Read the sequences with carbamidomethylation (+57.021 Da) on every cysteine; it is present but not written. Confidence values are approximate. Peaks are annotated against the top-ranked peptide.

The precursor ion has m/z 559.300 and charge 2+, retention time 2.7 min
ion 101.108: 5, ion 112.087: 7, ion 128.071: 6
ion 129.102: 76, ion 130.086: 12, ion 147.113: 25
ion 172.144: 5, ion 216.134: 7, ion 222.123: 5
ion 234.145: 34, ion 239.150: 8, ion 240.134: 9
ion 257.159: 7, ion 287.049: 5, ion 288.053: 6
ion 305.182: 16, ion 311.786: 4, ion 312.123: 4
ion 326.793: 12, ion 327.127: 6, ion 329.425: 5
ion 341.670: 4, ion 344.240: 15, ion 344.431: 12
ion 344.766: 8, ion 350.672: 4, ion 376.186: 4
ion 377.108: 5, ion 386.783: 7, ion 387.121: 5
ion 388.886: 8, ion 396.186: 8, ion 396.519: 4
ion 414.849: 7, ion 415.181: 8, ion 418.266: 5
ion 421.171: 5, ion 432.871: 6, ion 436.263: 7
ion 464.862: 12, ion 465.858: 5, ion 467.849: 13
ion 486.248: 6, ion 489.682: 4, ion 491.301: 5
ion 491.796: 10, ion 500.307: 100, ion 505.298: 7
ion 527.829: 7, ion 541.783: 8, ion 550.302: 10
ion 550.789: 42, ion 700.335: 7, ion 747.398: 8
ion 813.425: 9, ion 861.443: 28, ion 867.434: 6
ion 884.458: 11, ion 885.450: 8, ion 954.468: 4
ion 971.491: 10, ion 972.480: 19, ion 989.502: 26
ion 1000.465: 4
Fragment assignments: {"147.11": "y1", "234.15": "y2", "305.18": "y3", "418.27": "y4", "505.30": "y5", "747.40": "y7", "861.44": "y8", "989.50": "y9", "257.16": "b2", "700.34": "b6", "350.67": "b6(2+)", "813.43": "b7", "884.46": "b8", "971.49": "b9", "486.25": "b9(2+)", "129.10": "y1-H2O", "130.09": "y1-NH3", "216.13": "y2-H2O", "972.48": "y9-NH3", "239.15": "b2-H2O", "240.13": "b2-NH3", "341.67": "b6-H2O(2+)", "867.43": "b8-NH3", "954.47": "b9-NH3", "101.11": "a1", "550.30": "parent-H2O(2+)", "550.79": "parent-NH3(2+)"}
Candidate: KQNNQSLASK, 90%
PTMs: none; Monoisotopic mass: 1116.5887 Da; Cleavages seen: 8 of 9; Organism: Homo sapiens; Neutral mass: 1116.585 Da; Order not shown by the fragments: N4-Q5

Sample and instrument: The sample was sourced from Homo sapiens. Experimental condition: strain: SUP-B15; material: cells; extract: HLA class I bound peptides (immunoprecipitation); method: Q Exactive. Precursors were fragmented using HCD.